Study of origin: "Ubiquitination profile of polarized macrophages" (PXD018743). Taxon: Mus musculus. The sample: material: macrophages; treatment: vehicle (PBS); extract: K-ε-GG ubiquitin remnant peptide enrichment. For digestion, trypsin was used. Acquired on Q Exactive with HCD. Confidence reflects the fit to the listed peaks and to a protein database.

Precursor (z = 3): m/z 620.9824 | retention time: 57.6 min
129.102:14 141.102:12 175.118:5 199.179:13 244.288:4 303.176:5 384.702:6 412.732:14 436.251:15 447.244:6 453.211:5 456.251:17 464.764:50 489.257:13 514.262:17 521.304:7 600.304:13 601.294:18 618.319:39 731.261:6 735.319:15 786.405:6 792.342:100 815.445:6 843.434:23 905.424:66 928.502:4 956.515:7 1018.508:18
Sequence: RLEDSK[GG]LLGDMWQR
Match confidence: 99%
Modifications: a diglycine remnant of ubiquitin on K6
Molecular formula: C79H129N25O25S
Theoretical neutral mass: 1859.9312 Da
Error: -3.1 ppm
Bonds covered: 9 of 13
Protein match: Activating signal cointegrator 1 complex subunit 2 (Ascc2, Q91WR3)
Location: 298-311
Protein's organism: Mus musculus
Precursor neutral mass: 1859.925 Da
Matched peaks: 175.118 y1 | 303.176 y2 | 453.211 y7^2+ | 489.257 y3 | 514.262 b4 | 601.294 b5 | 735.319 y5 | 792.342 y6 | 843.434 b6 | 905.424 y7 | 956.515 b7 | 1018.508 y8